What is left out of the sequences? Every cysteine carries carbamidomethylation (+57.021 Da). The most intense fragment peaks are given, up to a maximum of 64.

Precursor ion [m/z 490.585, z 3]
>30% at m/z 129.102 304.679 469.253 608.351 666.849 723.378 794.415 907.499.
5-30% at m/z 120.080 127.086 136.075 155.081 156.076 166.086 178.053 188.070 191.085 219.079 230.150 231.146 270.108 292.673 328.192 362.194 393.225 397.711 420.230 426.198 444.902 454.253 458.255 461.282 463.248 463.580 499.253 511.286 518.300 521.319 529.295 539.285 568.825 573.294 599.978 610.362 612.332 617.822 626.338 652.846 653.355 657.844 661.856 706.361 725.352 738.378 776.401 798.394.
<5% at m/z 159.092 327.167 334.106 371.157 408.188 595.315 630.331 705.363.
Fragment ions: 166.09: y1; 393.23: y3; 521.32: y4; 608.35: y5; 304.68: y5++; 723.38: y6; 362.19: y6++; 794.42: y7; 397.71: y7++; 907.50: y8; 454.25: y8++; 518.30: y9++; 568.83: y10++; 626.34: y11++; 661.86: y12++; 219.08: b2; 334.11: b3; 705.36: y6-H2O; 776.40: y7-H2O; 617.82: y11-NH3++; 155.08: b2-CH4SO; 270.11: b3-CH4SO; 371.16: b4-CH4SO; 499.25: b5-CH4SO; 612.33: b6-CH4SO; 798.39: b8-CH4SO; 191.09: a2; 469.25: p-CH4SO+++; 230.15: int(TK); 120.08: imm F
Putative IDs:
- M[Oxidation]ADTKIADSKRAF 99%
Formula: C62H104N18O21S; Backbone bonds with an ion: 11 of 12; Protein: Flotillin-2 (FLOT2, Q14254); Location: 207-219; Taxon: Homo sapiens; Measured neutral mass: 1468.733 Da; Order not shown by the fragments: R11-A12

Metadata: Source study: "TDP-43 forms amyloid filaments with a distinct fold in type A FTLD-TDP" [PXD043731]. The sample was sourced from Homo sapiens. Proteins were cut into peptides with chymotrypsin. Acquired on Orbitrap Eclipse with HCD.